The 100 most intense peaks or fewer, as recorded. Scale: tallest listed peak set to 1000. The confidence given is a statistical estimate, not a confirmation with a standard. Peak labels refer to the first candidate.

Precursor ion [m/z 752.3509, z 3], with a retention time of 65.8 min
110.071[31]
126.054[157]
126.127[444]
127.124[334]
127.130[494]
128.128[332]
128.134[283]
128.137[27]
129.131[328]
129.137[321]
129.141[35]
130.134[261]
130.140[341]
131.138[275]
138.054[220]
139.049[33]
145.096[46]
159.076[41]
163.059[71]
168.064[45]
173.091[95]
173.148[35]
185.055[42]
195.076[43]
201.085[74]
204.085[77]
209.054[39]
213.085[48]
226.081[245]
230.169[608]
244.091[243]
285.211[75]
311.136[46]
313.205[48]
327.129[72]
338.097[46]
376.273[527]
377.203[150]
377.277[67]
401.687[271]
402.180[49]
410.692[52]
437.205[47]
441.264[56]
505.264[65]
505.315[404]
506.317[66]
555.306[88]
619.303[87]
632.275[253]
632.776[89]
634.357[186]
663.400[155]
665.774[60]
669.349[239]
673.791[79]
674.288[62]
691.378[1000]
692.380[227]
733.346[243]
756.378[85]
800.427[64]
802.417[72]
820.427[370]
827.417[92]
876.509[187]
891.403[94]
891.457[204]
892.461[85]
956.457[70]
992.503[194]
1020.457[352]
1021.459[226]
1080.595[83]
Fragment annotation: 126.127: reporter ion, 127.124: reporter ion, 127.130: reporter ion, 128.128: reporter ion, 128.134: reporter ion, 128.137: reporter ion, 129.131: reporter ion, 129.137: reporter ion, 129.141: reporter ion, 130.134: reporter ion, 130.140: reporter ion, 131.138: reporter ion, 145.096: TA-CO internal, 159.076: SA internal, 173.091: TA internal, 201.085: AE internal, 226.081: EN-H2O internal, 230.169: intact tag, 244.091: EN internal, 376.273: y1, 377.203: b1, 377.277: y1 M+1, 441.264: b2-CH4SO, 505.264: b2, 505.315: y2, 506.317: y2 M+1, 555.306: b3-CH4SO, 619.303: b3, 634.357: y3, 669.349: b4-CH4SO, 691.378: y4, 692.380: y4 M+1, 733.346: b4, 756.378: b5-CH4SO, 802.417: y5-H2O, 820.427: y5, 827.417: b6-CH4SO, 891.457: y6, 892.461: y6 M+1, 956.457: b7-CH4SO, 992.503: y7, 1020.457: b7, 1021.459: b7 M+1
Assignment: (tmt)-M(ox)QNNSAENETAEGEEK(tmt)
Chance of being right: 99%
Other contenders: none close
Molecular formula: C84[13C]8H149N23[15N]2O38S
Theoretical neutral mass: 2254.0425 Da
Precursor error: -5.2 ppm
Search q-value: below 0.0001
Protein's organism: Rattus norvegicus
Observed mass: 2254.031 Da

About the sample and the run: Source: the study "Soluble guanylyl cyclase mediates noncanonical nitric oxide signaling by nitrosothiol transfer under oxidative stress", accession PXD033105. The study covers Mus musculus and Rattus norvegicus. Cleaved with trypsin. Spectra from Q Exactive HF.